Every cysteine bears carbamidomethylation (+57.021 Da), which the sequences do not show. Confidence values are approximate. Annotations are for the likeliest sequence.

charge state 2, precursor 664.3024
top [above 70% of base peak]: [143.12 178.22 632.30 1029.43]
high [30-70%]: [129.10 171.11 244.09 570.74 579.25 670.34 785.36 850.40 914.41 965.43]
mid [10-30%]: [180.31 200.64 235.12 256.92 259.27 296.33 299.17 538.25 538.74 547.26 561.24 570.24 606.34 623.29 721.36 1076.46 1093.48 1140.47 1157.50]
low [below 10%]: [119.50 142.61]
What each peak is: 129.10 [y1-H2O]; 143.12 [a2]; 171.11 [b2]; 244.09 [internal QD]; 299.17 [b3]; 570.24 [y9-H2O++]; 570.74 [y9-NH3++]; 579.25 [y9++]; 606.34 [y5-CH4SO]; 632.30 [p-CH4SO++]; 670.34 [y5]; 785.36 [y6]; 914.41 [y7]; 965.43 [y8-CH4SO]; 1029.43 [y8]; 1140.47 [y9-NH3]; 1157.50 [y9]
Proposed peptide: GLQDEDGYRM[+15.9949]K
Conf.: high, 99%
Not ruled out: nothing close
Modifications: oxidation on M10
Theoretical neutral mass: 1326.5874 Da
Precursor error: +2.1 ppm
Intensity explained: 68%
Backbone bonds with an ion: 5 of 10
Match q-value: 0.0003
Order not shown by the fragments: G1-L2, G7-K11

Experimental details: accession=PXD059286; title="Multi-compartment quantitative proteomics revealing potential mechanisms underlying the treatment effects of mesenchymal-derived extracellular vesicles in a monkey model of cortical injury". Sampled organism(s): Macaca mulatta. High Select depletion of abundant plasma proteins, detergent-cocktail extraction, precipitation and on-pellet trypsin digestion (SEPOD); nano-LC on 65 cm CSH C18 column, 180 min gradient, Orbitrap Fusion Lumos DDA, 240k MS1, HCD MS2 in Orbitrap. The sample: material: depleted plasma; health: cortical injury of primary motor cortex; time: 14 days after injury (before second infusion). Proteins were digested with trypsin. For these measurements the instrument was Orbitrap Fusion Lumos and fragmentation was done by HCD.